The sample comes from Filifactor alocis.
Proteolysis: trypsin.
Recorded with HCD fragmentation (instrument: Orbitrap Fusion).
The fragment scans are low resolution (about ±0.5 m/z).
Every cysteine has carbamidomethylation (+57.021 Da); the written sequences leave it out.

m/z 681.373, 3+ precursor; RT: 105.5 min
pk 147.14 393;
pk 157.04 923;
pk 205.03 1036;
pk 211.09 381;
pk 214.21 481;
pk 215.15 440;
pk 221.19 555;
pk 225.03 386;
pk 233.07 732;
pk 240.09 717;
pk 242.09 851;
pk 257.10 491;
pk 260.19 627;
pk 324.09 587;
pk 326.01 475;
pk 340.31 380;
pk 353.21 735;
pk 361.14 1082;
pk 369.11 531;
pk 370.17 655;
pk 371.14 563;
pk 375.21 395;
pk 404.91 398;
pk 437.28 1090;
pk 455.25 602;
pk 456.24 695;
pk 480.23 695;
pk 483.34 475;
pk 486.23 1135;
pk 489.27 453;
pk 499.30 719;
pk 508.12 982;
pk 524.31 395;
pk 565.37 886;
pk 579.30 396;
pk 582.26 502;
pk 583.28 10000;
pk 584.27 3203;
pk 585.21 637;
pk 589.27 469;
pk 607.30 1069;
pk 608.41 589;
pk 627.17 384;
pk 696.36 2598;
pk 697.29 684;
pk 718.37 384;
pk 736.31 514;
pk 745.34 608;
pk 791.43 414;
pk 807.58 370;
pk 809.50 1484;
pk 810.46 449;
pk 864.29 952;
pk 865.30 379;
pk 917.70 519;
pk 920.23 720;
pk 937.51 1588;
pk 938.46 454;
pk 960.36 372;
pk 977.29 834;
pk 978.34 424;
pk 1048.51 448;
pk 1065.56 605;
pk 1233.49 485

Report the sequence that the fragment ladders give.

Precursor m/z 681.373, charge 3+, neutral mass 2041.097 Da.

In the y series, reading runs from the C-terminus and begins at water plus a proton (19.018):
y1 147.14: +128.12 = K/Q
y2 260.19: +113.05 = L/I
y4 486.23: +226.04 = tentatively E + P, or L/I + L/I, order unknown
y5 583.28: +97.05 = P
y6 696.36: +113.08 = L/I
y7 809.50: +113.14 = L/I
y8 937.51: +128.01 = K/Q
y9 1065.56: +128.05 = K/Q
Interval from the last y ion to the full peptide (MH+): 976.54 = a stretch of undetermined residues

Reading from the N-terminal end, the b series starts at a proton (1.007):
b2 233.07: +232.06 = tentatively M + T, order unknown
b3 361.14: +128.07 = K/Q
b4 508.12: +146.98 = F
b5 607.30: +99.18 = V
b6 736.31: +129.01 = E
b7 864.29: +127.98 = K/Q
b8 977.29: +113.00 = L/I
b10 1233.49: +256.20 = a mass that would fit K/Q + K/Q

The steps fix [gap 232.06](K/Q)FVE(K/Q)L(K/Q)(K/Q)LLP[gap 226.04]L(K/Q), where a mass stands for residues that they leave open. L is written for L/I.

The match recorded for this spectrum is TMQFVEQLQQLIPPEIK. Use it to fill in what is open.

- TM: calculated 232.088, observed 232.06
- PE: calculated 226.095, observed 226.04
The peptide's calculated mass is 2041.092 Da.

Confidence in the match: firm, 99%
Ion assignments: [(147.14, "y1"), (205.03, "a2"), (233.07, "b2"), (242.09, "y2-H2O"), (260.19, "y2"), (361.14, "b3"), (486.23, "y4"), (489.27, "b8²⁺"), (508.12, "b4"), (565.37, "y5-H2O"), (583.28, "y5"), (584.27, "y5 13C"), (589.27, "b5-H2O"), (607.30, "b5"), (696.36, "y6"), (697.29, "y6 13C"), (736.31, "b6"), (791.43, "y7-H2O"), (809.50, "y7"), (810.46, "y7 13C"), (864.29, "b7"), (865.30, "b7 13C"), (937.51, "y8"), (938.46, "y8 13C"), (960.36, "b8-NH3"), (977.29, "b8"), (978.34, "b8 13C"), (1048.51, "y9-NH3"), (1065.56, "y9"), (1233.49, "b10")]